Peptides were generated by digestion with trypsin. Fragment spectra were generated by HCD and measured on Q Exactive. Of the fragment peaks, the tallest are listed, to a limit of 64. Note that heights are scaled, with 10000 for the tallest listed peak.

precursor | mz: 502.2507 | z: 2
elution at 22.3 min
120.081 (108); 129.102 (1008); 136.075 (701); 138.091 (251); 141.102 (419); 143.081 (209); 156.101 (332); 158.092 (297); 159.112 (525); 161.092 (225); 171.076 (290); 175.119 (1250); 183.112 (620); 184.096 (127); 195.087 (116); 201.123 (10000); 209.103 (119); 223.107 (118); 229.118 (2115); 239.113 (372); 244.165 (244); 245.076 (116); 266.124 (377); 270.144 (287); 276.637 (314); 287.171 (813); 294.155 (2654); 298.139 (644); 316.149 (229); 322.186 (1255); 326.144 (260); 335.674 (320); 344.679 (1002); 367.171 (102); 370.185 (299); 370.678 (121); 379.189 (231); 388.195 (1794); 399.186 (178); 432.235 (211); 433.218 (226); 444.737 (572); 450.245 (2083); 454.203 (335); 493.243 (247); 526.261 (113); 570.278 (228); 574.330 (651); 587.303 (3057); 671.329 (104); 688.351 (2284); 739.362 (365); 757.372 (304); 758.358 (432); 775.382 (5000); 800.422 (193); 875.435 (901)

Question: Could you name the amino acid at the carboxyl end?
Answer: Arginine (R)

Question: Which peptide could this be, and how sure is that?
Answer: DLSTHQFR (near certain, 99%)

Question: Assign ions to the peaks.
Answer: 120.081 imm. F, 158.092 y1-NH3+, 175.119 y1+, 201.123 a2+, 229.118 b2+, 239.113 TH internal, 266.124 HQ internal, 294.155 y4++, 298.139 b3-H2O+, 316.149 b3+, 322.186 y2+, 326.144 STH internal, 335.674 y5-H2O++, 344.679 y5++, 367.171 THQ internal, 379.189 y6-H2O++, 388.195 y6++, 399.186 b4-H2O+, 432.235 y3-H2O+, 433.218 y3-NH3+, 444.737 y7++, 450.245 y3+, 454.203 STHQ internal, 493.243 p-H2O++, 570.278 y4-NH3+, 587.303 y4+, 671.329 y5-NH3+, 688.351 y5+, 757.372 y6-H2O+, 758.358 y6-NH3+, 775.382 y6+